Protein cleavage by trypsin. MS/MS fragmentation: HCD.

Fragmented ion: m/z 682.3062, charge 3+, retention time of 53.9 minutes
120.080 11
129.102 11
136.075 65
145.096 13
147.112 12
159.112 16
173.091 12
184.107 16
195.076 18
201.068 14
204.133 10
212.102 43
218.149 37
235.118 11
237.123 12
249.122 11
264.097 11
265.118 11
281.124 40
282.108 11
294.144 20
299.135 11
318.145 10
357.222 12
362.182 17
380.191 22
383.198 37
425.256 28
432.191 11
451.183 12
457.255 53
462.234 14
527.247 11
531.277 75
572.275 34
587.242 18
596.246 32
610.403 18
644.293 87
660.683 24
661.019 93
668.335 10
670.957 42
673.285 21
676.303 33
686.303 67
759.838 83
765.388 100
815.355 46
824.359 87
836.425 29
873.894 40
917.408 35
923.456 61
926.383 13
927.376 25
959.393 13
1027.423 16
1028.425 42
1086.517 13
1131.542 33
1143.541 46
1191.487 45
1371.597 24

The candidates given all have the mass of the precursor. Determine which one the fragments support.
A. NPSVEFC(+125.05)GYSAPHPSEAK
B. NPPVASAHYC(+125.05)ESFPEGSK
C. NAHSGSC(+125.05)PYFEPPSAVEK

It is A, NPSVEFC(+125.05)GYSAPHPSEAK. Matched b and y ions per candidate: 22 for A, 3 for B and 1 for C.

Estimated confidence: 99%
Annotated peaks:
- 120.080: imm F
- 129.102: y1-18
- 136.075: imm Y
- 147.112: y1
- 184.107: a2
- 195.076: b2-17
- 212.102: b2
- 218.149: y2
- 235.118: int. PH
- 281.124: b3-18
- 282.108: b3-17
- 299.135: b3
- 380.191: b4-18
- 383.198: y7^2
- 462.234: y9^2
- 527.247: b5
- 531.277: y5
- 572.275: y11^2
- 644.293: y17^3
- 668.335: y6
- 676.303: prec-18^3
- 686.303: y12^2
- 759.838: y13^2
- 765.388: y7
- 815.355: y14-18^2
- 824.359: y14^2
- 836.425: y8
- 873.894: y15^2
- 917.408: y16^2
- 923.456: y9
- 959.393: b8
- 1086.517: y10
- 1143.541: y11
- 1191.487: b10-18
- 1371.597: y12